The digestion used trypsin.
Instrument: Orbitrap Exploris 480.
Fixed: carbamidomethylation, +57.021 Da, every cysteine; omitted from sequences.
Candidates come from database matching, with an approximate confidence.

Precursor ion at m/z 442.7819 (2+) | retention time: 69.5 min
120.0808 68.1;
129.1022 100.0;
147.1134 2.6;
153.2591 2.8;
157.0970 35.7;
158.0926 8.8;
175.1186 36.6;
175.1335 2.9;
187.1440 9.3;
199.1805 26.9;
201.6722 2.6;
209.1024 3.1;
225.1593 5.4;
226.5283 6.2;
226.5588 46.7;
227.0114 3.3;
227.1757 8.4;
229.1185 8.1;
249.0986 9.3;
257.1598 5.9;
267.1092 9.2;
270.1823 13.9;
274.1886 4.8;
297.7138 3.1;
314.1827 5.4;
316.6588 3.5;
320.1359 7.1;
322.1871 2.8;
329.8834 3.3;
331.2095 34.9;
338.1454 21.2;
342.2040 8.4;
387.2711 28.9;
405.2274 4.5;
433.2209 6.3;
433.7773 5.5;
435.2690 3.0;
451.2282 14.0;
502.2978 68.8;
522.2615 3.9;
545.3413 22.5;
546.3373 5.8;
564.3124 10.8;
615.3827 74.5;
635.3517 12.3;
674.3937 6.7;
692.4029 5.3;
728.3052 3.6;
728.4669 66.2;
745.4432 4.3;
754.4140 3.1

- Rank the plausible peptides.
  GVLLDLVR
Confidence in the match: 95%
Also possible: GVLLDIVR [5%]

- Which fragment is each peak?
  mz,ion
129.1022,a2
157.0970,b2
158.0926,y1-NH3
175.1186,y1
199.1805,int(LL-CO)
227.1757,int(LL)
229.1185,int(LD)
257.1598,y2-NH3
270.1823,b3
274.1886,y2
342.2040,int(LLD)
387.2711,y3
433.7773,precursor-H2O++
502.2978,y4
615.3827,y5
728.4669,y6

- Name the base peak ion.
  Identity of m/z 129.1022: a2 - the first 2 residues (GV), charge 1+, minus CO.